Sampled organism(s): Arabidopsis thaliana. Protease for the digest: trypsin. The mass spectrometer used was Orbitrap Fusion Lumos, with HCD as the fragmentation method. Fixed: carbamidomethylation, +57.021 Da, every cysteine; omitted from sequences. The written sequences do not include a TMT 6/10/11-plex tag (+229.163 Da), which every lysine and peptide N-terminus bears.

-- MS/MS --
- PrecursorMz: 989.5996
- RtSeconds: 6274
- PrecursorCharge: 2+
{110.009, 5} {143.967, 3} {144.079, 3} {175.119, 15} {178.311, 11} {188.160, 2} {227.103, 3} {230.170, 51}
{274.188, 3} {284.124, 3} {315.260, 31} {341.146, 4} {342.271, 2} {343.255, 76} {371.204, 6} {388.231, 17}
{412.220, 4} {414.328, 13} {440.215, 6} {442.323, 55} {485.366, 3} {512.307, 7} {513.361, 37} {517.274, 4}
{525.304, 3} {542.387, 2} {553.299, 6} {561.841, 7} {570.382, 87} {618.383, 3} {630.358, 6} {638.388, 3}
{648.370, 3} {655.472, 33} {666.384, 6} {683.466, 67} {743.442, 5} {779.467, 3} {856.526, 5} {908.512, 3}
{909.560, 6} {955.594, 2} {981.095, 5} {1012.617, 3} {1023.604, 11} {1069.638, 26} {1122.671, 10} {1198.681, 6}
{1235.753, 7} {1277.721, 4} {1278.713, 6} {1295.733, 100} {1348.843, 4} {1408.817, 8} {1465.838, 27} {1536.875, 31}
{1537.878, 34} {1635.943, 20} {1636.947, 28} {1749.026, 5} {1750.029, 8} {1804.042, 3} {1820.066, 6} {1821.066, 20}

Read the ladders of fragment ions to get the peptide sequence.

The precursor's neutral mass is 1977.185 Da, given m/z 989.5996 and charge 2+.

Beginning at water plus a proton (19.018), read the y ions from the C-terminus:
y1 175.119: +156.101 = R
y2 274.188: +99.069 = V
y3 388.231: +114.043 = N
y4 517.274: +129.043 = E
y5 630.358: +113.084 = L/I
y6 743.442: +113.084 = L/I
y7 856.526: +113.084 = L/I
y8 955.594: +99.068 = V
y9 1012.617: +57.023 = G
y10 1069.638: +57.021 = G
y11 1198.681: +129.043 = E
y12 1295.733: +97.052 = P
y13 1408.817: +113.084 = L/I
y14 1465.838: +57.021 = G
y15 1536.875: +71.037 = A
y16 1635.943: +99.068 = V
Mass difference, last y ion to MH+: 342.25 = L/I with the terminal +229.16

b ladder from the N-terminus, baseline proton = 1.007:
b1 343.255: +342.248 = L/I with the terminal +229.16
b2 442.323: +99.068 = V
b3 513.361: +71.038 = A
b4 570.382: +57.021 = G
b5 683.466: +113.084 = L/I
b7 909.560: +226.094 = a gap that may be E + P (this step gives no order)
b(n) 1023.604: +114.044 = possibly N, or G + G
b(n) 1122.671: +99.067 = V
b(n) 1235.753: +113.082 = L/I
b(n) 1348.843: +113.090 = L/I

The peptide LVAGLPEGGVLLLENVR is the match, with a theoretical mass of 1977.183 Da. The mass differences alone cannot distinguish L from I.

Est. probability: 0.99
Ion assignments: 175.119 y1; 227.103 internal-PE; 230.170 whole tag; 274.188 y2; 284.124 internal-PEG; 315.260 a1; 341.146 internal-PEGG; 343.255 b1; 371.204 y3-NH3; 388.231 y3; 414.328 a2; 440.215 internal-PEGGV; 442.323 b2; 485.366 a3; 513.361 b3; 517.274 y4; 542.387 a4; 553.299 internal-PEGGVL; 570.382 b4; 630.358 y5; 648.370 y12^2; 655.472 a5; 683.466 b5; 743.442 y6; 856.526 y7; 909.560 b7; 955.594 y8; 981.095 precursor-NH3^2; 1012.617 y9; 1023.604 b9; 1069.638 y10; 1122.671 b10; 1198.681 y11; 1235.753 b11; 1277.721 y12-H2O; 1278.713 y12-NH3; 1295.733 y12; 1348.843 b12; 1408.817 y13; 1465.838 y14; 1536.875 y15; 1537.878 y15 M+1; 1635.943 y16; 1636.947 y16 M+1